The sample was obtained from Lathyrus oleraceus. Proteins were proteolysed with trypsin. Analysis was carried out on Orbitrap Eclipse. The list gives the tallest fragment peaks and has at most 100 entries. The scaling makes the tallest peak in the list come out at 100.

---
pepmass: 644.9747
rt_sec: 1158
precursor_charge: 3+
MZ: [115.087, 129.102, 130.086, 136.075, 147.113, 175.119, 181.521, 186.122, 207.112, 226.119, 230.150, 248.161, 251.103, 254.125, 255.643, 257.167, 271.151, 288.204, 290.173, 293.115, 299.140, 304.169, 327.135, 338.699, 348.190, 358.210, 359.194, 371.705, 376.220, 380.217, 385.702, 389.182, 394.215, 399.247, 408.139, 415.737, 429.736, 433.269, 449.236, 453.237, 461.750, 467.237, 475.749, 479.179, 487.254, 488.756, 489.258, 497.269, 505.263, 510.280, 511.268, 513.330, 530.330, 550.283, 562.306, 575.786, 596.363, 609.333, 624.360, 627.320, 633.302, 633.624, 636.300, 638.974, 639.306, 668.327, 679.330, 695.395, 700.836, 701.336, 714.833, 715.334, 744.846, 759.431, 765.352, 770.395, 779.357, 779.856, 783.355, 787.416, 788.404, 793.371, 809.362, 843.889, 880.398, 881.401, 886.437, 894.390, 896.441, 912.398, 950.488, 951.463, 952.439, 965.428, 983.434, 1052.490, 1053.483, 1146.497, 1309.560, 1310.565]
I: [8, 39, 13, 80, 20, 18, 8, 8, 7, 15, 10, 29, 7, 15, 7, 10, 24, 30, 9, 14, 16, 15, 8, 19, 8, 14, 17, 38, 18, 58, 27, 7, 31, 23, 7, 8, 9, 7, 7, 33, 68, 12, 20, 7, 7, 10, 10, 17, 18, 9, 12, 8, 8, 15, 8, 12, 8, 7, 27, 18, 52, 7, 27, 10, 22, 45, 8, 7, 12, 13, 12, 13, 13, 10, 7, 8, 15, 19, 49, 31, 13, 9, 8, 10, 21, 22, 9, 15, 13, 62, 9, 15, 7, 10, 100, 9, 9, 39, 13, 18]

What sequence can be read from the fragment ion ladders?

Charge 3+ and m/z 644.9747 put the neutral mass of the precursor at 1931.902 Da.

y ladder (C-terminus first), start = water + proton (19.018):
y1 147.113: +128.095 = K
y2 248.161: +101.048 = T
y3 376.220: +128.059 = Q
y4 505.263: +129.043 = E
y5 668.327: +163.064 = Y
y6 783.355: +115.028 = D
y7 912.398: +129.043 = E
y8 983.434: +71.036 = A
y9 1146.497: +163.063 = Y
y10 1309.560: +163.063 = Y
Delta (MH+ - last y): 623.35 = an unread stretch

b series | from N-terminus | start H+ (1.007):
b2 271.151: +270.144 = a gap (could be N + R, in either order)
b3 399.247: +128.096 = K
b5 624.360: +225.113 = a gap (could be P + Q, in either order)
b6 787.416: +163.056 = Y
b7 950.488: +163.072 = Y

Partial sequence: <gap 270.144>K<gap 225.113>YYAEDYEQTK.

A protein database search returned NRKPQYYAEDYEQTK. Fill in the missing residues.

The gap of 270.144 is NR, calculated 270.144.
The gap of 225.113 is PQ, calculated 225.111.
Whole peptide: calculated 1931.901 Da, measured 1931.902.

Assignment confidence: 99%
Ions assigned:
m/z 147.11: y1+
m/z 248.16: y2+
m/z 376.22: y3+
m/z 505.26: y4+
m/z 668.33: y5+
m/z 783.36: y6+
m/z 912.40: y7+
m/z 983.43: y8+
m/z 1146.50: y9+
m/z 1309.56: y10+
m/z 271.15: b2+
m/z 399.25: b3+
m/z 624.36: b5+
m/z 787.42: b6+
m/z 394.22: b6++
m/z 950.49: b7+
m/z 475.75: b7++
m/z 511.27: b8++
m/z 575.79: b9++
m/z 633.30: b10++
m/z 714.83: b11++
m/z 779.36: b12++
m/z 129.10: y1-H2O+
m/z 130.09: y1-NH3+
m/z 230.15: y2-H2O+
m/z 358.21: y3-H2O+
m/z 359.19: y3-NH3+
m/z 487.25: y4-H2O+
m/z 894.39: y7-H2O+
m/z 965.43: y8-H2O+
m/z 254.13: b2-NH3+
m/z 304.17: b5-NH3++
m/z 770.40: b6-NH3+
m/z 385.70: b6-NH3++
m/z 467.24: b7-NH3++
m/z 596.36: a5+
m/z 759.43: a6+
m/z 638.97: p-H2O+++
m/z 639.31: p-NH3+++
m/z 226.12: internal PQ
m/z 293.12: internal YE
m/z 299.14: internal YY-CO
m/z 327.14: internal YY
m/z 389.18: internal PQY
m/z 408.14: internal EDY
m/z 479.18: internal YAED
m/z 136.08: immonium Y
m/z 715.33: b11++ iso1
m/z 779.86: b12++ iso1
m/z 1310.57: y10+ iso1